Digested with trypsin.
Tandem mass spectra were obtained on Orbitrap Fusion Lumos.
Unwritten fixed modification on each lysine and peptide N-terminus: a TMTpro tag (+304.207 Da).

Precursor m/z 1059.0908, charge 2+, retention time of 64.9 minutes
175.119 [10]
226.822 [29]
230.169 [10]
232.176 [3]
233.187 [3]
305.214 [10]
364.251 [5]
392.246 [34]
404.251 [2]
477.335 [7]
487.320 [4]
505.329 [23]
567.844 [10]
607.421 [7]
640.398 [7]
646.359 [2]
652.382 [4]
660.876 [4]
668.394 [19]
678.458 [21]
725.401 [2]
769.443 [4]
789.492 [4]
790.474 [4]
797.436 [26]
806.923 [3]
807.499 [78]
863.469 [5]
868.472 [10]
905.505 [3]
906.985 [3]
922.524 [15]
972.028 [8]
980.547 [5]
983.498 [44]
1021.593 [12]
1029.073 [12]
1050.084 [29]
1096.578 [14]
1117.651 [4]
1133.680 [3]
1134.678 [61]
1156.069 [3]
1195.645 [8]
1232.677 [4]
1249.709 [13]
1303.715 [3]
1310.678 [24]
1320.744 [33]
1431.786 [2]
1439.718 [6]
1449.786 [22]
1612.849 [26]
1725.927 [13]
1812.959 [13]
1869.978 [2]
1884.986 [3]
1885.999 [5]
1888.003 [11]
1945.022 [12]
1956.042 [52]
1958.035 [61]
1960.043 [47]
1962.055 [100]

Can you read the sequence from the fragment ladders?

The precursor ion at m/z 1059.0908 carries charge 2+, so its neutral mass is 2116.167 Da.

y series, C-terminal residue first, counted from water plus a proton (19.018):
y1 175.119: +156.101 = R
y2 607.421: +432.302 = K(+304.21)
y3 678.458: +71.037 = A
y4 807.499: +129.041 = E
y5 922.524: +115.025 = D
y6 1021.593: +99.069 = V
y7 1134.678: +113.085 = L/I
y8 1249.709: +115.031 = D
y9 1320.744: +71.035 = A
y10 1449.786: +129.042 = E
y11 1612.849: +163.063 = Y
y12 1725.927: +113.078 = L/I
Spacing between the final y ion and MH+: 391.25 = S with the terminal +304.21

Beginning at a proton (1.007), read the b ions from the N-terminus:
b1 392.246: +391.239 = S with the terminal +304.21
b2 505.329: +113.083 = L/I
b3 668.394: +163.065 = Y
b4 797.436: +129.042 = E
b5 868.472: +71.036 = A
b6 983.498: +115.026 = D
b7 1096.578: +113.080 = L/I
b8 1195.645: +99.067 = V
b9 1310.678: +115.033 = D
b10 1439.718: +129.040 = E
Step from the final b ion to the whole peptide (MH+ - H2O): 659.45 = a gap of unknown composition

Spectrum assigned to SLYEADLVDEAKR (calc. 2116.166 Da). Caveat: nothing in these steps tells L from I.

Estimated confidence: confident
Matched peaks: 175.119 [y1], 305.214 [cleaved tag], 364.251 [a1], 392.246 [b1], 477.335 [a2], 487.320 [b2-H2O], 505.329 [b2], 567.844 [y7++], 607.421 [y2], 640.398 [a3], 660.876 [y9++], 668.394 [b3], 678.458 [y3], 725.401 [y10++], 769.443 [a4], 789.492 [y4-H2O], 790.474 [y4-NH3], 797.436 [b4], 806.923 [y11++], 807.499 [y4], 863.469 [y12++], 868.472 [b5], 905.505 [y5-NH3], 922.524 [y5], 972.028 [b12++], 983.498 [b6], 1021.593 [y6], 1050.084 [precursor-H2O++], 1096.578 [b7], 1117.651 [y7-NH3], 1134.678 [y7], 1195.645 [b8], 1232.677 [y8-NH3], 1249.709 [y8], 1303.715 [y9-NH3], 1310.678 [b9], 1320.744 [y9], 1431.786 [y10-H2O], 1439.718 [b10], 1449.786 [y10], 1612.849 [y11], 1725.927 [y12]